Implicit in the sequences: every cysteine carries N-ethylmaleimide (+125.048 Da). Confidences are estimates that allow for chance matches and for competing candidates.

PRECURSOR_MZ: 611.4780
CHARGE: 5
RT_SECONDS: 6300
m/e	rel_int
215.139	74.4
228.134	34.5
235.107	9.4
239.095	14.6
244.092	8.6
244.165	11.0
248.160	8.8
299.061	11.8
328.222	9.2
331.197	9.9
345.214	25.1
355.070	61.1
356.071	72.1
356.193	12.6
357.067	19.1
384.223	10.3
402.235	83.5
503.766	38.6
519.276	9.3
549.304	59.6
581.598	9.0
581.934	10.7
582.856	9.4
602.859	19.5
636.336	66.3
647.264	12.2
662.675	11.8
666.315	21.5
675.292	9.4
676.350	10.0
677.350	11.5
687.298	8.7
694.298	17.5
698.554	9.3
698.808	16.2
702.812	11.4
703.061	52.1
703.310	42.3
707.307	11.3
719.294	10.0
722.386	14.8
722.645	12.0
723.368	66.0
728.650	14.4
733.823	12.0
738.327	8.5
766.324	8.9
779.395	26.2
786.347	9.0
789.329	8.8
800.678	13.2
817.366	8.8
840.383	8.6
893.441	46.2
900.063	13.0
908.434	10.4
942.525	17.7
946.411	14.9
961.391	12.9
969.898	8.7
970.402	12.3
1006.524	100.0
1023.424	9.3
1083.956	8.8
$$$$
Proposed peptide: NLQDGYQHM[Oxidation]LHYRHDDGSFSSFGPTK (prob. 90%)
Modifications: oxidation on M9; Elemental formula: C133H189N39O43S; Calculated monoisotopic mass: 3052.3522 Da; Cleavages seen: 9 of 25; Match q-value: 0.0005; Neutral mass: 3052.354 Da
Peak labels:
- 402.235: y4
- 636.336: y6
- 723.368: y7
- 549.304: y5
- 228.134: b2
- 345.214: y3
- 728.650: b18^3
- 900.063: y23^3
- 356.193: b3
- 384.223: y4-H2O
- 248.160: y2
- 1083.956: b18-NH3^2
Further peaks fit a co-eluting peptide: TILNLM[Oxidation]TSSPK/2 at m/z 610.83, with b2 215.139, y2 244.165, b3 328.222, y3 331.197, y5 519.276, y6 666.315, y7 779.395, y8 893.441, y9 1006.524

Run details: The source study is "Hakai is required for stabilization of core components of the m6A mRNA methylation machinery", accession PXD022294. In terms of species, the sample is from Drosophila melanogaster. Proteins were digested with trypsin. The fragmentation method was HCD, and the measurements were made on Q Exactive Plus.